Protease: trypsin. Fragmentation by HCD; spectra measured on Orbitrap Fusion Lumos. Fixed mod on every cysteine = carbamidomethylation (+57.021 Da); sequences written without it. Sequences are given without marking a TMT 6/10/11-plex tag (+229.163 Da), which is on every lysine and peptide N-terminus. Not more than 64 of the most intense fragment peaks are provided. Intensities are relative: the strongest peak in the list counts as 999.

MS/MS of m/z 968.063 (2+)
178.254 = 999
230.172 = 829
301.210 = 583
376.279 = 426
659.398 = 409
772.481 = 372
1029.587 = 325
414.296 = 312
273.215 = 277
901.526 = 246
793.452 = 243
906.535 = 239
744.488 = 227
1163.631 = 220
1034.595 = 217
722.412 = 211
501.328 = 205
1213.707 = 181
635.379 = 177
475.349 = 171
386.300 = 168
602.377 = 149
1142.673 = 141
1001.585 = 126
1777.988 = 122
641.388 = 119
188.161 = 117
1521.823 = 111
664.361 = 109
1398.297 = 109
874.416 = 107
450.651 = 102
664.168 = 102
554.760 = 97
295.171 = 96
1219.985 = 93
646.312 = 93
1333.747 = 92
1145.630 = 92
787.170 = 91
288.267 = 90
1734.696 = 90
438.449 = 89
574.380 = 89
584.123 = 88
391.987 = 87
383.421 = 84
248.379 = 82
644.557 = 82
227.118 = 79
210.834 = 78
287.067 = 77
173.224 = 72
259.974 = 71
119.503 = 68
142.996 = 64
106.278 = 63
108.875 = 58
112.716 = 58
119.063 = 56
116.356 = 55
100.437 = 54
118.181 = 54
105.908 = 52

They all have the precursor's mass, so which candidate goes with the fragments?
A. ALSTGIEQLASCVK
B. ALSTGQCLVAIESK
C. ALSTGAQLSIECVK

A, ALSTGIEQLASCVK. Per candidate, the matched b and y ions number 20 for A, 8 for B and 10 for C.

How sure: almost certain
Fragment assignments:
376.279  y(1)
475.349  y(2)
635.379  y(3)
722.412  y(4)
793.452  y(5)
906.535  y(6)
1034.595  y(7)
1163.631  y(8)
1333.747  y(10)
1521.823  y(12)
301.210  b(1)
414.296  b(2)
501.328  b(3)
602.377  b(4)
659.398  b(5)
772.481  b(6)
901.526  b(7)
1029.587  b(8)
1142.673  b(9)
1213.707  b(10)
1145.630  y(8)-18
641.388  b(5)-18
273.215  a(1)
386.300  a(2)
574.380  a(4)
744.488  a(6)
230.172  whole tag